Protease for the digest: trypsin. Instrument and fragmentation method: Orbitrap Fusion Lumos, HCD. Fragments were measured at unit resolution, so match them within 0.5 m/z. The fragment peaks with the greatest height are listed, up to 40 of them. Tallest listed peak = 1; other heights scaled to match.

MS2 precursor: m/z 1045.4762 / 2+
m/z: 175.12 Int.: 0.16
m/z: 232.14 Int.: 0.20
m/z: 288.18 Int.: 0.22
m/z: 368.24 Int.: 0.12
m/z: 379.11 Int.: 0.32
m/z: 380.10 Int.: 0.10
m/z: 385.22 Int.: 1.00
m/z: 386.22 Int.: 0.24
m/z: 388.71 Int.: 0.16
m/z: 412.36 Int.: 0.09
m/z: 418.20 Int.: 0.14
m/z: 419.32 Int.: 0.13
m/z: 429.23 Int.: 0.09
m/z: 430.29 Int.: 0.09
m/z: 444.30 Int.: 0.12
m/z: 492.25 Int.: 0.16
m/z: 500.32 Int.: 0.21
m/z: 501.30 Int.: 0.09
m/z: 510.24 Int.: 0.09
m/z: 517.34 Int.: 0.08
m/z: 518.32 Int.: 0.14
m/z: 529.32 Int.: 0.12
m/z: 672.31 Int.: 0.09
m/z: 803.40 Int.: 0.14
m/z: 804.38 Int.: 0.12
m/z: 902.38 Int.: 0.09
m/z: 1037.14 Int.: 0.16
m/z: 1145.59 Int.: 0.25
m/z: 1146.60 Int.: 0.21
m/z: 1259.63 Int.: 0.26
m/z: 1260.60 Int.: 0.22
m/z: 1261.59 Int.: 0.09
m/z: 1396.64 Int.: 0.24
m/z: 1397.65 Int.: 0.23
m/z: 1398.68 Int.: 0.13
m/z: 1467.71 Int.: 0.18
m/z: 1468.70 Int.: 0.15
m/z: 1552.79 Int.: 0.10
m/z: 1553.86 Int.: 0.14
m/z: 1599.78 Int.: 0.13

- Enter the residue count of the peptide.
  18 residues long.

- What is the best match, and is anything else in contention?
    AC[Carbamidomethyl]FLMAHNGWVMGDDPLR	near certain

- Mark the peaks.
  y1 175.12; b2 232.14; y2 288.18; y3-NH3 368.24; b3 379.11; b3 iso1 380.10; y3 385.22; y3 iso1 386.22; b4 492.25; y4 500.32; y4 iso1 501.30; y6 672.31; y7 803.40; y8 902.38; y10 1145.59; y10 iso1 1146.60; y11 1259.63; y11 iso1 1260.60; y12 1396.64; y12 iso1 1397.65; y13 1467.71; y13 iso1 1468.70

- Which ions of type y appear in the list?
  y1, y2, y3, y4, y6, y7, y8, y10, y11, y12 and y13.

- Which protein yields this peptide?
  Glycogen debranching enzyme (AGL, P35573), residues 452 to 469.

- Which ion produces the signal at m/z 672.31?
  m/z: 672.31 | Ion: y6 | Description: the last 6 residues (GDDPLR), charge 1+

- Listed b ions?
  b2, b3 and b4.